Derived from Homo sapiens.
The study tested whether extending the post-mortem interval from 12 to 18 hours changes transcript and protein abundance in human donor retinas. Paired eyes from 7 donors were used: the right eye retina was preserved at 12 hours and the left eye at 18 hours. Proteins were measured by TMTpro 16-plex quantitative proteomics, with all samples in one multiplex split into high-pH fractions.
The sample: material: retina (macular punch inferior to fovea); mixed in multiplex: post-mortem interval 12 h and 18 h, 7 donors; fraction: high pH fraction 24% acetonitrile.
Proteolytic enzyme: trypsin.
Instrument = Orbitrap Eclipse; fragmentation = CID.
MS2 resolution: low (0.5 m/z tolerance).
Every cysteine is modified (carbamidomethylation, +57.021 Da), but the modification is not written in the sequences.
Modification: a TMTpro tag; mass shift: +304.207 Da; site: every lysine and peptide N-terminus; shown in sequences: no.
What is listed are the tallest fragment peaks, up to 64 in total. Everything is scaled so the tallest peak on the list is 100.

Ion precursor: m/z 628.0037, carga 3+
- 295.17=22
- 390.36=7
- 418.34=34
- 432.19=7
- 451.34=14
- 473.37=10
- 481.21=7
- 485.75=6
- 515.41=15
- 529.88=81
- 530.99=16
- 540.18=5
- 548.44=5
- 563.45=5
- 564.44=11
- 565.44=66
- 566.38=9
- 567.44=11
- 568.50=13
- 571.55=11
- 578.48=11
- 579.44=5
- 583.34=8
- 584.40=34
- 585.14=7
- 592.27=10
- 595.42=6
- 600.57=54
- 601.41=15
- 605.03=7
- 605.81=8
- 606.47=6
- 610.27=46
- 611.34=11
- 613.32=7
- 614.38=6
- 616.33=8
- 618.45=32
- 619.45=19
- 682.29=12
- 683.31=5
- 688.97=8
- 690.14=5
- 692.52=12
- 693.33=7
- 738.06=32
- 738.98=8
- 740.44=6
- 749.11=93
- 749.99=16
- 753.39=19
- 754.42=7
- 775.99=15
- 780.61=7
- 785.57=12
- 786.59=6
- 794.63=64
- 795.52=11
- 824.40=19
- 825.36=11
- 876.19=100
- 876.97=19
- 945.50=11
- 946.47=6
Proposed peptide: LTVPDDIAANCIYL
Conf.: highly likely, 90%
Modified residues: only the fixed ones; Formula: C78[13C]7H137N17[15N]2O26S; Theoretical neutral mass: 1880.9878 Da; Precursor mass error: +0.8 ppm; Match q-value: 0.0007; Observed mass: 1880.989 Da; Peptide ends: one end was not made by the enzyme
Interpreted peaks: {"295.17": "y2", "418.34": "b1", "529.88": "b7^2", "565.44": "b8^2", "618.45": "b3", "682.29": "y5", "683.31": "y5 M+1", "738.06": "b11^2", "753.39": "y6", "754.42": "y6 M+1", "785.57": "b12-H2O^2", "794.63": "b12^2", "824.40": "y7", "825.36": "y7 M+1", "876.19": "b13^2", "945.50": "b6", "946.47": "b6 M+1"}